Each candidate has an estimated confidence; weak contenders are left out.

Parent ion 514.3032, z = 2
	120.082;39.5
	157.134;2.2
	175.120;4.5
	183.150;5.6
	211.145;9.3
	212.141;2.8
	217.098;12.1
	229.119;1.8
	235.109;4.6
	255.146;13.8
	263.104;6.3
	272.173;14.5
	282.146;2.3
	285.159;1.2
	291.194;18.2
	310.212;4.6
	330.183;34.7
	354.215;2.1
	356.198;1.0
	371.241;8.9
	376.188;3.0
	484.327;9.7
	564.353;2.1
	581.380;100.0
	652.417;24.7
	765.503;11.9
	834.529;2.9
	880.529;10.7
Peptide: FS(+27.99)LAPLVPR
Assignment confidence: 75%
Close rivals: (+27.99)-FSLAPLVPR, 15%
The site of the modification is ambiguous.
Precursor neutral mass: 1026.592 Da
Annotated peaks for the leading candidate: 120.082 [imm F], 175.120 [y1], 183.150 [internal PL-CO], 211.145 [internal PL], 229.119 [internal S(+27.99)L], 235.109 [a2], 255.146 [y2-NH3], 263.104 [b2], 272.173 [y2], 291.194 [y5++], 310.212 [internal PLV], 354.215 [y3-NH3], 371.241 [y3], 376.188 [b3], 484.327 [y4], 564.353 [y5-NH3], 581.380 [y5], 652.417 [y6], 765.503 [y7], 880.529 [y8]

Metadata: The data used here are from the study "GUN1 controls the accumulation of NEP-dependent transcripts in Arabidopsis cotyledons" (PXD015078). The sample derives from Arabidopsis thaliana. Experimental condition: strain: Col-0; genotype: wild type; material: seedlings (cotyledons); treatment: none (no lincomycin); time: 6 days after sowing; extract: soluble protein fraction. The peptides result from digestion with trypsin. MS used: Q Exactive.